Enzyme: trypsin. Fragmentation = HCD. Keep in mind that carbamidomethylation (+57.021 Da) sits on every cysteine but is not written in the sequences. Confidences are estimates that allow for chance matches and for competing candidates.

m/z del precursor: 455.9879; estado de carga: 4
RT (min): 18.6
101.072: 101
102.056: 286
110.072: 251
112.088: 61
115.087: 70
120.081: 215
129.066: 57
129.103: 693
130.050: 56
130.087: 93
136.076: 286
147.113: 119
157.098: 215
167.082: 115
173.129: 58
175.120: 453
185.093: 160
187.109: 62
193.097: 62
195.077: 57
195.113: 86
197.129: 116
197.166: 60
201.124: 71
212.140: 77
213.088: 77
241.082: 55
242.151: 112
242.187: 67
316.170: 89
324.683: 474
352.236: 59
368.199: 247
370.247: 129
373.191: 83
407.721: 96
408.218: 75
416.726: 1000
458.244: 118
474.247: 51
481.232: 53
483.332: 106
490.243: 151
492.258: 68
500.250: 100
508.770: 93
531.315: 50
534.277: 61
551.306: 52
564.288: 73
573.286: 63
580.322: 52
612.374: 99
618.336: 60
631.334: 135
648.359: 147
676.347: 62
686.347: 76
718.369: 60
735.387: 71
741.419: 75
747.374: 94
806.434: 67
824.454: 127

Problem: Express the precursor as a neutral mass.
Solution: From (m/z − 1.00728) × 4 we get 1819.922 Da.

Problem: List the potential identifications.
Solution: {"KLQLEETM[+15.9949]PSPYGRR": "high"}

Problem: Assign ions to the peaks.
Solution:
* 416.726 = y_7^2
* 324.683 = y_5^2
* 175.120 = y_1
* 136.076 = Imm-Y
* 102.056 = Imm-E
* 368.199 = y_6^2
* 157.098 = PS-28 internal
* 185.093 = PS internal
* 490.243 = y_8^2
* 648.359 = y_5
* 631.334 = y_5-17
* 370.247 = b_3
* 824.454 = b_7-18
* 458.244 = y_8-64^2
* 167.082 = PS-18 internal
* 242.151 = LQ internal
* 483.332 = b_4
* 101.072 = Imm-Q
* 612.374 = b_5
* 407.721 = y_7-18^2
* 130.087 = y_3^3
* 316.170 = y_5-17^2
* 741.419 = b_6
* 735.387 = y_6
* 242.187 = b_2
* 534.277 = y_4-17
* 112.088 = Imm-R-17
* 718.369 = y_6-17
* 352.236 = b_3-18
* 551.306 = y_4
* 474.247 = PYGR internal

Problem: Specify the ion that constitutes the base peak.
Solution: You are looking at y_7^2 at m/z 416.726, which corresponds to the last 7 residues (PSPYGRR), charge 2+.

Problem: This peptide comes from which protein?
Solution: DNA topoisomerase 2-beta (TOP2B, Q02880), residues 1227 to 1241.

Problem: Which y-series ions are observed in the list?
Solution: y1, y3, y4, y5, y6, y7 and y8.